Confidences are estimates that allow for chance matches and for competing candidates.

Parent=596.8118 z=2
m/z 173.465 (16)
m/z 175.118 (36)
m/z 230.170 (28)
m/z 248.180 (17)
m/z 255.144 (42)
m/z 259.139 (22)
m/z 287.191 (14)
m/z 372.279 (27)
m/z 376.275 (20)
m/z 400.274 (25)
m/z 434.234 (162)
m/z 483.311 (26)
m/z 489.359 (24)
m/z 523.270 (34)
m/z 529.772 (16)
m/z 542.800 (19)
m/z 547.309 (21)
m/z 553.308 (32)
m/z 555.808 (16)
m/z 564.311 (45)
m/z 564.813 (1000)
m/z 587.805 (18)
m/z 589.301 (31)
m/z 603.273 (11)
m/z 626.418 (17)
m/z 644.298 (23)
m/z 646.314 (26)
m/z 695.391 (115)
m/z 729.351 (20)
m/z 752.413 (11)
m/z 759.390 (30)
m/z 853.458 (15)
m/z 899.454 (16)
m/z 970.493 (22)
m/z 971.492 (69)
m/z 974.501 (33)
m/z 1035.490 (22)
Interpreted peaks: y1 +R = 175.118; y4 +GTT = 434.234; y6 +PD = 646.314; b1 +[+229.1629]-G = 287.191; b2 +L = 400.274; b3 +M[+15.9949] = 547.309; b5 +PD = 759.390; y2-NH3 = 259.139; y7-CH4SO = 729.351; b3-CH4SO = 483.311; b5-CH4SO = 695.391; b6-CH4SO = 752.413; b7-CH4SO = 853.458; b7-H2O = 899.454; a2 = 372.279; precursor-CH4SO(2+) = 564.813; precursor-H2O(2+) = 587.805; cleaved tag = 230.170
Top hit: [+229.1629]-GLM[+15.9949]PDGTTR
Est. probability: 0.99
Modifications: a TMT 6/10/11-plex tag on the N-terminus and oxidation on M3
Precursor error: -2.5 ppm
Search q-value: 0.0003
Species: Chaetomium thermophilum
Measured neutral mass: 1191.609 Da

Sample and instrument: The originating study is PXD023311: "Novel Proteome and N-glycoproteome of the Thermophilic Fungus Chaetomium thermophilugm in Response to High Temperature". This sample is of Thermochaetoides thermophila origin. Sample details: strain: CGMCC 3.17990; material: mycelium; medium: CCM medium; time: 3 days growth; temperature: 30, 50 and 55 °C mixed in one TMT set; fraction: 4. Digestion protease: trypsin. Note that the data were acquired on Q Exactive Plus with HCD fragmentation.